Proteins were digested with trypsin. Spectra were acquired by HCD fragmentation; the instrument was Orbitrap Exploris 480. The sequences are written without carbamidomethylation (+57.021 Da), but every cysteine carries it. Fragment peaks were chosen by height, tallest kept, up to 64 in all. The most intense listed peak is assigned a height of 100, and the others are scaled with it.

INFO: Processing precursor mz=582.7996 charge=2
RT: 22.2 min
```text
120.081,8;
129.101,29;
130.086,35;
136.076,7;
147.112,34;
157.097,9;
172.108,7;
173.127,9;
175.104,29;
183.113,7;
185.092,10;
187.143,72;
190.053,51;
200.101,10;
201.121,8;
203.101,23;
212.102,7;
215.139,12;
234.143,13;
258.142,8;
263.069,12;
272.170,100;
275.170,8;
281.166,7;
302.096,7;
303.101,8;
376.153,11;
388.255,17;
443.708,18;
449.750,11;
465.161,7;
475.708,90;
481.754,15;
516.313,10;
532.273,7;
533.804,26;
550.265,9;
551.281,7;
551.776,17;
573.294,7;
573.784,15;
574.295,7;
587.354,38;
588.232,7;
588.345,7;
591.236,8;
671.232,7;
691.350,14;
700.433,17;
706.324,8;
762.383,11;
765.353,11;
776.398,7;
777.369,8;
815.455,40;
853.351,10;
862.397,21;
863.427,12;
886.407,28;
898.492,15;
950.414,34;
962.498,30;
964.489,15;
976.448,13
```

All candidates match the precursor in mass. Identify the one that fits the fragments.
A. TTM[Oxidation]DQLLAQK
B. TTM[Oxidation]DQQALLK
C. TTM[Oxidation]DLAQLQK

Choose C, TTM[Oxidation]DLAQLQK. Series b and y, matched ions: 9 for A, 8 for B and 12 for C.

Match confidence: very strong
Peak labels: 815.455 y7 | 587.354 y5 | 130.086 y1-NH3 | 147.112 y1 | 962.498 y8 | 129.101 y1-H2O | 203.101 b2 | 388.255 y3 | 700.433 y6 | 898.492 y8-CH4SO | 481.754 y8(2+) | 573.784 parent-H2O(2+) | 376.153 M[Oxidation]DL internal | 449.750 y8-CH4SO(2+) | 185.092 b2-H2O | 516.313 y4 | 258.142 y2-NH3 | 275.170 y2 | 574.295 parent-NH3(2+) | 532.273 y9(2+) | 465.161 b4